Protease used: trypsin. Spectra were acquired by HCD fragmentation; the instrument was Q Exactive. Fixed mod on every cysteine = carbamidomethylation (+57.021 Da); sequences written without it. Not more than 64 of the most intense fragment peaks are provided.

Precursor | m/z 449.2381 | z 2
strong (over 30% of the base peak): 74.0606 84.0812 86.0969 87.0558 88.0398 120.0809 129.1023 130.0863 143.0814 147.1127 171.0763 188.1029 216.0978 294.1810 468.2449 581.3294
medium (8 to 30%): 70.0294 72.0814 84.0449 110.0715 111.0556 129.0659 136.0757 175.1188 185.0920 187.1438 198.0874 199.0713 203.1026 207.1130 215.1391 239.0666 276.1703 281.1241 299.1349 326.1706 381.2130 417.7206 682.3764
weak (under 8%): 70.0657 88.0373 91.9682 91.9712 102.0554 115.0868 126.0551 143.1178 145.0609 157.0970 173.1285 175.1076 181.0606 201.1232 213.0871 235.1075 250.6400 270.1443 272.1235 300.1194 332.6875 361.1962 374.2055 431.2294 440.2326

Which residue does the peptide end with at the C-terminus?
K, that is, lysine.

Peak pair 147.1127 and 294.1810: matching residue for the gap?
The observed gap, 147.0683, agrees with the residue mass of phenylalanine (F), 147.0684.

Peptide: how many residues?
8 residues in total.

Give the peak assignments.
74.0606 is T immonium; 84.0812 is K-17 immonium; 86.0969 is L/I immonium; 87.0558 is a1; 120.0809 is F immonium; 129.1023 is y1-18; 130.0863 is y1-17; 147.1127 is y1; 173.1285 is int IS-28; 175.1076 is int TT-28; 185.0920 is int TT-18; 187.1438 is int TI-28; 188.1029 is a2; 198.0874 is b2-18; 199.0713 is b2-17; 201.1232 is int IS; 203.1026 is int TT; 207.1130 is int SF-28; 215.1391 is int TI; 216.0978 is b2; 235.1075 is int SF; 276.1703 is y2-18; 294.1810 is y2; 299.1349 is b3-18; 300.1194 is b3-17; 332.6875 is y6-18^2+; 381.2130 is y3; 440.2326 is prec-18^2+; 468.2449 is y4; 581.3294 is y5; 682.3764 is y6

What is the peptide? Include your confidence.
NTTISSFK
Probability correct: 99%

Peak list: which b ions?
b2.

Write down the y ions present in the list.
y1, y2, y3, y4, y5 and y6.

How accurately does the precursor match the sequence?
Error +1.4 ppm vs. calculated m/z 449.2374.